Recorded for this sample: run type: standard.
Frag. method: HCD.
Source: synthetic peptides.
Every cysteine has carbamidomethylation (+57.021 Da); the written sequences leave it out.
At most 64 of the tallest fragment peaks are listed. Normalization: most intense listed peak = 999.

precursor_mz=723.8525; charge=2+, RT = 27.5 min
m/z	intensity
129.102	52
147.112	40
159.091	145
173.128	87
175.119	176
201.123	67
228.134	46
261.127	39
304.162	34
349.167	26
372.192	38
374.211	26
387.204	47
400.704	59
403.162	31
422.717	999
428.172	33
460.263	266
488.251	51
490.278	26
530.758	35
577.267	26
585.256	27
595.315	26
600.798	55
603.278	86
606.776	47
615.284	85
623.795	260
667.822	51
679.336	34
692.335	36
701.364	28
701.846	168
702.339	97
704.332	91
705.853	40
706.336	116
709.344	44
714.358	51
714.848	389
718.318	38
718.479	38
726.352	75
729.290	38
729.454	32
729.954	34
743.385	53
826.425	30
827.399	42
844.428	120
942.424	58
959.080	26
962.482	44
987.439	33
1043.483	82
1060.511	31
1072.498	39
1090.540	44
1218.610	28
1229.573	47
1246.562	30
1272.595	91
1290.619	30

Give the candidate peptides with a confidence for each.
SIWTDTPADRER
Chance of being right: 99%
Also possible: none in contention

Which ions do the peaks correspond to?
175.119 is y1, 304.162 is y2, 460.263 is y3, 743.385 is y6, 372.192 is y6 2+, 844.428 is y7, 422.717 is y7 2+, 1060.511 is y9, 530.758 is y9 2+, 1246.562 is y10, 623.795 is y10 2+, 201.123 is b2, 387.204 is b3, 488.251 is b4, 603.278 is b5, 704.332 is b6, 987.439 is b9, 1272.595 is b11, 726.352 is y6-NH3, 826.425 is y7-H2O, 827.399 is y7-NH3, 942.424 is y8-NH3, 1043.483 is y9-NH3, 1229.573 is y10-NH3, 615.284 is y10-NH3 2+, 585.256 is b5-H2O, 173.128 is a2, 714.848 is precursor-H2O 2+, 403.162 is WTD internal, 159.091 is immonium W

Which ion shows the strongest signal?
The peak at m/z 422.717 is the ion y7 2+, which here means the last 7 residues (TPADRER), charge 2+.

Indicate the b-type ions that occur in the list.
b2, b3, b4, b5, b6, b9 and b11.